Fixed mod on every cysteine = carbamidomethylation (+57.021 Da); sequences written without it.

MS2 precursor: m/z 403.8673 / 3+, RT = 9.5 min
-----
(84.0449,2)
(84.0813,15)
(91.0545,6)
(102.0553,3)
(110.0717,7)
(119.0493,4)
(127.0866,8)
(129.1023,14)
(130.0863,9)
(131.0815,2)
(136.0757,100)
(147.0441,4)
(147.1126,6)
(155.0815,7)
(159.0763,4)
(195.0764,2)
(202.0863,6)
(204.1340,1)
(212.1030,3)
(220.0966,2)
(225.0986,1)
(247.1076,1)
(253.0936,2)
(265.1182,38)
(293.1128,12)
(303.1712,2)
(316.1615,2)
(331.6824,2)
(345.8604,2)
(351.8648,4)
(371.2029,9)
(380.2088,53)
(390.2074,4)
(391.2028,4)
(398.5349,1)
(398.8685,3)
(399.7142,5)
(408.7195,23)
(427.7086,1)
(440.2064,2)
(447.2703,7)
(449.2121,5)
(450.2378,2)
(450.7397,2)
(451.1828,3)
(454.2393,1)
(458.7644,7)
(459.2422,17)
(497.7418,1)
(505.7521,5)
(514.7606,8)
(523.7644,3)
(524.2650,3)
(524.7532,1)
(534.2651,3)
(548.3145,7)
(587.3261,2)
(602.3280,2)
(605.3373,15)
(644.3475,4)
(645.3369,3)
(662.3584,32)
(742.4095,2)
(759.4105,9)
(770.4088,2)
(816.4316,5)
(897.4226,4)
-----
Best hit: YETGPGGTSRGK (secure)
Mods: none | Elemental formula: C50H80N16O19 | Mass error: +1.2 ppm | Intensity explained: 82% | Protein's organism: Homo sapiens | Measured neutral mass: 1208.580 Da | Stretches of unproven order: S9-R10
Identified fragments: 84.0449 -> Imm-E-H2O; 84.0813 -> Imm-K-NH3; 102.0553 -> Imm-E; 127.0866 -> internal-GP-CO; 129.1023 -> y1-H2O+; 130.0863 -> y1-NH3+; 131.0815 -> internal-TG-CO; 136.0757 -> Imm-Y; 147.1126 -> y1+; 155.0815 -> internal-GP; 159.0763 -> internal-TG; 204.1340 -> y2+; 212.1030 -> internal-GPG; 265.1182 -> a2+; 293.1128 -> b2+; 303.1712 -> y6++; 331.6824 -> y7++; 371.2029 -> y8-H2O++; 380.2088 -> y8++; 399.7142 -> y9-H2O++; 408.7195 -> y9++; 447.2703 -> y4+; 450.2378 -> y10-H2O++; 451.1828 -> b4+; 459.2422 -> y10++; 514.7606 -> y11-H2O++; 523.7644 -> y11++; 524.2650 -> y11++ M+1; 548.3145 -> y5+; 587.3261 -> y6-H2O+; 605.3373 -> y6+; 644.3475 -> y7-H2O+; 645.3369 -> y7-NH3+; 662.3584 -> y7+; 759.4105 -> y8+; 816.4316 -> y9+

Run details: Source organism: Homo sapiens. Experimental condition: strain: U2OS; treatment: hydroxyurea; time: 24 h; extract: His10-SUMO-2 conjugate purification (denaturing). The digest was prepared with trypsin. Fragmentation used: HCD.